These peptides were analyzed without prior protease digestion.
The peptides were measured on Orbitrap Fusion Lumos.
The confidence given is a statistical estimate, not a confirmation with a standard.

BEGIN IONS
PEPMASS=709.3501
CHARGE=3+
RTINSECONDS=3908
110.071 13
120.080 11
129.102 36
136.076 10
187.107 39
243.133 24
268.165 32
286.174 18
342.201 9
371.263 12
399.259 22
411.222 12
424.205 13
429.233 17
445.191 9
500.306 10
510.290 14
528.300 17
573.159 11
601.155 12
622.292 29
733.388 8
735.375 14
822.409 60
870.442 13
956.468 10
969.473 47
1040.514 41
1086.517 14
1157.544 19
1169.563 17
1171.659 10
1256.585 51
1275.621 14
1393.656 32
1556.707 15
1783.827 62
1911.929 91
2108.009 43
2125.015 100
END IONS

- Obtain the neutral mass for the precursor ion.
  2125.028 Da, which is the difference m/z − 1.00728 multiplied by 3.

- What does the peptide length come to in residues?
  Number of residues: 18.

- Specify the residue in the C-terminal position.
  That is alanine (A).

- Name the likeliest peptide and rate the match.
  1. DVKNLYHSEAFSINFRDA [firm]

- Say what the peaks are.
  {"110.071": "immonium H", "120.080": "immonium F", "136.076": "immonium Y", "187.107": "a2", "622.292": "y5", "733.388": "b6", "735.375": "y6", "822.409": "y7", "870.442": "b7", "956.468": "y16(2+)", "969.473": "y8", "1040.514": "y9", "1086.517": "b9", "1157.544": "b10", "1169.563": "y10", "1256.585": "y11", "1393.656": "y12", "1556.707": "y13", "1783.827": "y15", "1911.929": "y16"}

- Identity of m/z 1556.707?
  The ion y13 accounts for m/z 1556.707: the last 13 residues (YHSEAFSINFRDA), charge 1+.

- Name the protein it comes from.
  Alpha-1-antiproteinase (SERPINA1, P34955, Bos taurus), residues 155 to 172.

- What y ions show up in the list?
  y5, y6, y7, y8, y9, y10, y11, y12, y13, y15 and y16.